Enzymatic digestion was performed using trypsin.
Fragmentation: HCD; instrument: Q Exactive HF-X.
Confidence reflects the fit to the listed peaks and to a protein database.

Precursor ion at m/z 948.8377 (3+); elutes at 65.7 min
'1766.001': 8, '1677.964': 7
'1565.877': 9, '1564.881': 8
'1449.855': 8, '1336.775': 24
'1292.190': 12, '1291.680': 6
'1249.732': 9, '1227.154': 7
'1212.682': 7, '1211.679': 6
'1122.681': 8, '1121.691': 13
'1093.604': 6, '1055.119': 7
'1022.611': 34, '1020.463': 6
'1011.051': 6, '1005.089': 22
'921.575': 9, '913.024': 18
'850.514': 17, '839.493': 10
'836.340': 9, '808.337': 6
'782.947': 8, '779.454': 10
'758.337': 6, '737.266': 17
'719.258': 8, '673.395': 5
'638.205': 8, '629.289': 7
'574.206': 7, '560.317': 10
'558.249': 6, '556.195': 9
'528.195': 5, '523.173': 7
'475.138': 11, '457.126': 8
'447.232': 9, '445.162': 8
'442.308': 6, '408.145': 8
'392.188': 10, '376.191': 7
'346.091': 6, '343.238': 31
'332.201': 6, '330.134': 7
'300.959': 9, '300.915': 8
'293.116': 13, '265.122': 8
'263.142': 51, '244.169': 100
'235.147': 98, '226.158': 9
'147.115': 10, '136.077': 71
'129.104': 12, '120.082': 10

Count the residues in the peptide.
26 residues.

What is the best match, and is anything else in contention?
VYEDDDVLAFLDISQVTAGHTLVVPK (secure)

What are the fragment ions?
120.082 (imm(F)), 129.104 (y(1)-18), 136.077 (imm(Y)), 147.115 (y(1)), 226.158 (y(2)-18), 235.147 (a(2)), 244.169 (y(2)), 263.142 (b(2)), 265.122 (internal YE-28), 293.116 (internal YE), 330.134 (internal DDV), 332.201 (internal LAF), 343.238 (y(3)), 346.091 (internal DDD), 376.191 (internal FLD), 392.188 (b(3)), 408.145 (internal YED), 442.308 (y(4)), 445.162 (internal DDDV), 447.232 (internal AFLD), 475.138 (internal EDDD), 523.173 (internal YEDD), 719.258 (b(6)-18), 737.266 (b(6)), 782.947 (y(15)^2), 836.340 (b(7)), 839.493 (y(16)^2), 850.514 (y(8)), 913.024 (y(17)^2), 921.575 (y(9)), 1005.089 (y(19)^2), 1020.463 (b(9)), 1022.611 (y(10)), 1121.691 (y(11)), 1227.154 (y(23)^2), 1249.732 (y(12)), 1291.680 (y(24)^2), 1292.190 (y(24)^2 iso1), 1336.775 (y(13)), 1449.855 (y(14)), 1564.881 (y(15)), 1565.877 (y(15) iso1), 1677.964 (y(16))

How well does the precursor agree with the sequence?
The error is +11.2 ppm, given a calculated m/z of 948.8270.

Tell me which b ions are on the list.
b2, b3, b6, b7 and b9.

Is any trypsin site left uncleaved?
There are none.

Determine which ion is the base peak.
m/z 244.169 is labelled y(2), which refers to the last 2 residues (PK), charge 1+.